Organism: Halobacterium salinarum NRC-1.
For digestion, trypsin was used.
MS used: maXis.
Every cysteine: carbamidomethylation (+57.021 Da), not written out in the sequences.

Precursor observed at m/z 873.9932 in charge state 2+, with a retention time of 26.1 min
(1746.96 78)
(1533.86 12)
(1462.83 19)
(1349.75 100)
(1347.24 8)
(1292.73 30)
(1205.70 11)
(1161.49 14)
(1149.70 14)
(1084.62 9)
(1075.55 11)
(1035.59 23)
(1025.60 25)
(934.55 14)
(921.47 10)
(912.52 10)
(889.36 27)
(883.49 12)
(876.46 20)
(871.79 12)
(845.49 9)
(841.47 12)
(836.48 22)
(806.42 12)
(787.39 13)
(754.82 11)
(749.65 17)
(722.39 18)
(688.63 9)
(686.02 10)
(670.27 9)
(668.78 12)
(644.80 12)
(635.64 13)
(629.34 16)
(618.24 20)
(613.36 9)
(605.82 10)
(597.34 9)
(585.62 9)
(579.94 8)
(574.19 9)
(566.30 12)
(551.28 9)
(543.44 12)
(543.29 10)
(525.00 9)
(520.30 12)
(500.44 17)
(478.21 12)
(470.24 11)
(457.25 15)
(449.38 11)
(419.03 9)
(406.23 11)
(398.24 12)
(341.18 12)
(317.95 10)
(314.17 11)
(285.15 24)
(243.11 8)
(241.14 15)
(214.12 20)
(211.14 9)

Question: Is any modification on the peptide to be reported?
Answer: Negative.

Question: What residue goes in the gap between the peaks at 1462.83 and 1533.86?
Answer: The spacing of 71.03 matches alanine (A), whose residue mass is 71.04.

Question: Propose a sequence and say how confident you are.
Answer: AAAALGSGLTVLGVMLFR - 0.99

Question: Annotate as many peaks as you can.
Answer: 214.12 (b3); 285.15 (b4); 398.24 (b5); 566.30 (y4); 722.39 (y6); 912.52 (b11); 934.55 (y8); 1025.60 (b12); 1035.59 (y9); 1205.70 (y11); 1292.73 (y12); 1349.75 (y13); 1462.83 (y14); 1533.86 (y15)

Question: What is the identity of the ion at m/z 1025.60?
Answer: Identity of m/z 1025.60: b12 - the first 12 residues (AAAALGSGLTVL), charge 1+.